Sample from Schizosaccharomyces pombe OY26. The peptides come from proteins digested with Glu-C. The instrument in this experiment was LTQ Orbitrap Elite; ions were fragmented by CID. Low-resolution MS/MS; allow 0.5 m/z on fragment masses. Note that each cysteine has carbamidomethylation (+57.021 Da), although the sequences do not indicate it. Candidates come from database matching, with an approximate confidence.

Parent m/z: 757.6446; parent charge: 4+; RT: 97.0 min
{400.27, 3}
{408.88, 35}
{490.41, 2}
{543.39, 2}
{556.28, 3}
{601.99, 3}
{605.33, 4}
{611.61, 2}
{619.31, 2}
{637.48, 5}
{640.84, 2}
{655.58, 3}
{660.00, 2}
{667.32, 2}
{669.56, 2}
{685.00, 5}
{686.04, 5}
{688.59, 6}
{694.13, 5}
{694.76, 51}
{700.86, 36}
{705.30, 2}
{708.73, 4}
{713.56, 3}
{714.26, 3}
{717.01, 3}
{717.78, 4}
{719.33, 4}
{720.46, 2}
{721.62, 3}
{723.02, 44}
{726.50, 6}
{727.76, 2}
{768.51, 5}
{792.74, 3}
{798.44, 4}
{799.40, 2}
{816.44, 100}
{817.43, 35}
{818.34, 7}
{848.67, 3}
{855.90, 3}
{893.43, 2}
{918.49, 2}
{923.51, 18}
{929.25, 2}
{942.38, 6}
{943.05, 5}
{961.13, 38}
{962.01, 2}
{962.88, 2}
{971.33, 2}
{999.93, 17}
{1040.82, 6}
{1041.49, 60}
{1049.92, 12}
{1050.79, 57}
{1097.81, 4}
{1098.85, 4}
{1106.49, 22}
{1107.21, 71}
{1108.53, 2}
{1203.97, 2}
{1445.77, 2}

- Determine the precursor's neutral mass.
  That works out to 3026.549 Da: (m/z − 1.00728) × 4.

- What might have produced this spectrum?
  LAKYLYSFTDLEPKDVNTLPNDTKIE
Estimated probability: 99%

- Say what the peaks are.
  490.41 (y4), 605.33 (y5 +D), 719.33 (y6 +N), 816.44 (y7 +P), 408.88 (y7 2+), 601.99 (b10 2+), 723.02 (b12 2+ +LE), 999.93 (b17 2+), 1049.92 (b18 2+ +T), 1106.49 (b19 2+ +L), 923.51 (b24 3+), 961.13 (b25 3+ +I), 798.44 (y7-H2O), 1041.49 (b18-H2O 2+ or b18-NH3 2+), 720.46 (y6 isotope), 817.43 (y7 isotope)

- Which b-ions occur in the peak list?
  b10, b12, b17, b18, b19, b24 and b25.

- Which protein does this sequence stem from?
  Ankyrin repeat-containing protein P1E11.10 (SPCP1E11.10, Q9UU77), residues 117 to 142.